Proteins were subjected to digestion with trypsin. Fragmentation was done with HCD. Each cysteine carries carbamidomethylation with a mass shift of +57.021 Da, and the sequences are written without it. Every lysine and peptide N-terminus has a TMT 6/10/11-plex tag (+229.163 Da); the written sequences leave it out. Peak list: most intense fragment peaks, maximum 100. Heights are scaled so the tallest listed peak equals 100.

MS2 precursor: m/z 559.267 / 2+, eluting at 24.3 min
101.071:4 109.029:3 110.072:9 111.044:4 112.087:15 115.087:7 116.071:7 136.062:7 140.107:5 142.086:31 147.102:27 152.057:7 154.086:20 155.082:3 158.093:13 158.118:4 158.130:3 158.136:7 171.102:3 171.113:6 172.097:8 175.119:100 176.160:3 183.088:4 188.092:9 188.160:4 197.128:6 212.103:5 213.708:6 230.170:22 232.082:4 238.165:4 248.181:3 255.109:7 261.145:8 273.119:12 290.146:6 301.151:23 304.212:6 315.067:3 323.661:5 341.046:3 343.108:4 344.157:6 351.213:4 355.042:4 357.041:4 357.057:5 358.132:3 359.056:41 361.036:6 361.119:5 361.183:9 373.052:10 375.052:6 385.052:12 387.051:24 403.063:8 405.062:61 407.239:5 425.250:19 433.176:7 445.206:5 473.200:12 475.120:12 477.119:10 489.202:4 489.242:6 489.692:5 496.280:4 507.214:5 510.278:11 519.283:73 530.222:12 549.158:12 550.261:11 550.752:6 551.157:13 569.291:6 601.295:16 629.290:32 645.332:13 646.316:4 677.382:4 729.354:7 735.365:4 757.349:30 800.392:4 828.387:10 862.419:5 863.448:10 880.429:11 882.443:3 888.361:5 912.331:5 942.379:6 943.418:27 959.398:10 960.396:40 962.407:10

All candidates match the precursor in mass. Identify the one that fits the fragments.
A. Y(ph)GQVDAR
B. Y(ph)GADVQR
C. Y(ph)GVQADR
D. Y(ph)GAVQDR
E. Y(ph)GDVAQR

Best fit: C
How many b and y ions match? 7 for A, 5 for B, 11 for C, 7 for D and 5 for E.

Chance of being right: 0.99
Fragment ions:
101.071: Imm-Q
112.087: Imm-R-NH3
158.093: y1-NH3
175.119: y1
230.170: tag ion
273.119: y2-NH3
290.146: y2
344.157: y3-NH3
361.183: y3
445.206: a1
473.200: b1
489.242: y4
510.278: p-H3PO4²⁺
530.222: b2
550.261: p-H2O²⁺
550.752: p-NH3²⁺
601.295: a3
629.290: b3
645.332: y6
729.354: a4
757.349: b4
800.392: a5
828.387: b5
943.418: b6